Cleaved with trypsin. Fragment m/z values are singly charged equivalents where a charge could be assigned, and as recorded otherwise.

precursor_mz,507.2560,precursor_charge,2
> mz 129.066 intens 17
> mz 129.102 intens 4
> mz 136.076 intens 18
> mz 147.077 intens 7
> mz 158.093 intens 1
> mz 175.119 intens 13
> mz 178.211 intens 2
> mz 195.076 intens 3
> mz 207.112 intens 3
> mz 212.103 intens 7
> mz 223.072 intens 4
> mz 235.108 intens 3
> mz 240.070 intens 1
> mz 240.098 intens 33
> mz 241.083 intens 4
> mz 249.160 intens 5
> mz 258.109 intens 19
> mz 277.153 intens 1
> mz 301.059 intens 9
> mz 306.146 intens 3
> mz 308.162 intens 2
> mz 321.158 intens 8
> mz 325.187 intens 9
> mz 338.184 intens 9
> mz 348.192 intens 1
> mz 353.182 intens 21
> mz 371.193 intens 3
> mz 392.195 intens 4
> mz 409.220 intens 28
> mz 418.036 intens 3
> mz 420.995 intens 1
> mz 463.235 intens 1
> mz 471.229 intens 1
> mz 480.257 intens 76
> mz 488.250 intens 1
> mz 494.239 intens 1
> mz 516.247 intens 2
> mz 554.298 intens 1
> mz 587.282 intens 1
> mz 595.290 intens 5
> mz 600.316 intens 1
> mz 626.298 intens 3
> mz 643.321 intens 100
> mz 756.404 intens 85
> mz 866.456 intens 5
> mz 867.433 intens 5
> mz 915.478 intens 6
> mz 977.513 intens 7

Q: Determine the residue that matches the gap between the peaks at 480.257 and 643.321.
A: Observed 163.064, residue mass 163.063, matched to tyrosine (Y).

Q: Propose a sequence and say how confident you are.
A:
* EQLYAAYR (prob. 0.99)

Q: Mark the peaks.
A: 136.08 -> imm Y; 158.09 -> y1-NH3; 175.12 -> y1; 207.11 -> internal-YA-CO; 235.11 -> internal-YA; 240.10 -> b2-H2O; 241.08 -> b2-NH3; 249.16 -> internal-LY-CO; 258.11 -> b2; 277.15 -> internal-LY; 306.15 -> internal-YAA; 321.16 -> y2-NH3; 338.18 -> y2; 348.19 -> internal-LYA; 353.18 -> b3-H2O; 371.19 -> b3; 392.20 -> y3-NH3; 409.22 -> y3; 463.24 -> y4-NH3; 480.26 -> y4; 516.25 -> b4-H2O; 587.28 -> b5-H2O; 626.30 -> y5-NH3; 643.32 -> y5; 756.40 -> y6; 867.43 -> y7-NH3

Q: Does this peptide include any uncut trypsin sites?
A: No missed cleavages.

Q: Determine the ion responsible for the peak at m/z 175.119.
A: m/z 175.119: y1, the last residue (R), charge 1+.

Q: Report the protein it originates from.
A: Golgin subfamily A member 4 (LOC118262310, A0A9R0EEZ8, Spodoptera frugiperda), residues 159 to 166; it is shared, with other genes numbering 3.

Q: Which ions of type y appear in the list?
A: y1, y2, y3, y4, y5 and y6.